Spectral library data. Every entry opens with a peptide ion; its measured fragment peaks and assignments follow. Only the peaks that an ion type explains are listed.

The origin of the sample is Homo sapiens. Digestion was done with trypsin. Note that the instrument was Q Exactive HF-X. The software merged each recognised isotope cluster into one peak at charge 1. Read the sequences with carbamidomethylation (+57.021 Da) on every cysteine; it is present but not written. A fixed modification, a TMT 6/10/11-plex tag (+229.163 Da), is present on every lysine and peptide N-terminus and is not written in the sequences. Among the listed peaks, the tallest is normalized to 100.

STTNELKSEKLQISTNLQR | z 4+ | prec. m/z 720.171
101.071	3	imm(Q)
102.055	5	imm(E)
175.120	12	y_1
230.171	31	tag ion
718.387	4	y_6
762.386	3	b_5
831.469	3	y_7
959.532	2	y_8
1232.728	2	b_7
1448.805	2	b_9
1628.934	4	y_12-NH3
1645.953	5	y_12
1806.064	5	b_10
1891.153	2	a_11
1919.152	3	b_11
2019.206	2	a_12
2047.208	10	b_12
2116.296	4	y_14
2160.287	4	b_13
2247.327	3	b_14
2348.366	2	b_15
2462.417	14	b_16
2575.489	4	b_17
2877.671	100	parent
Chance of being right: 0.99

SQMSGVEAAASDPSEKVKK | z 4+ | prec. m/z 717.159
102.055	4	imm(E)
230.171	32	tag ion
376.277	8	y_1
445.262	5	b_2
576.302	5	b_3
645.324	2	b_4-H2O
663.334	5	b_4
702.346	5	b_5-H2O
720.356	24	b_5
819.425	16	b_6
948.468	13	b_7
1019.506	6	b_8
1189.863	4	y_4
1363.638	5	b_12
1502.992	100	y_7
1618.023	2	y_8
1776.091	9	y_10
Chance of being right: 0.99

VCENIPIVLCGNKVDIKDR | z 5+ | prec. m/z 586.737
102.055	6	imm(E)
133.043	4	imm(C(cam))
175.120	27	y_1
183.150	60	internal IP-CO
185.165	7	internal IV-CO
211.145	40	internal IP
213.160	5	internal IV
230.171	23	tag ion
301.245	8	a_1
310.214	17	internal PIV
329.240	24	b_1
461.276	4	a_2
489.271	35	b_2
590.319	10	a_3
618.314	39	b_3
704.362	17	a_4
732.357	100	b_4
760.490	38	y_4
817.446	8	a_5
845.441	15	b_5
875.519	2	y_5
974.586	2	y_6
1445.887	2	y_8
1502.910	15	y_9
1645.917	8	y_10-NH3
1662.941	37	y_10
1758.997	28	y_11-NH3
1776.026	63	y_11
1857.071	5	y_12-H2O
1875.094	96	y_12
1988.179	33	y_13
2068.207	6	y_14-NH3
2085.232	75	y_14
Chance of being right: 0.99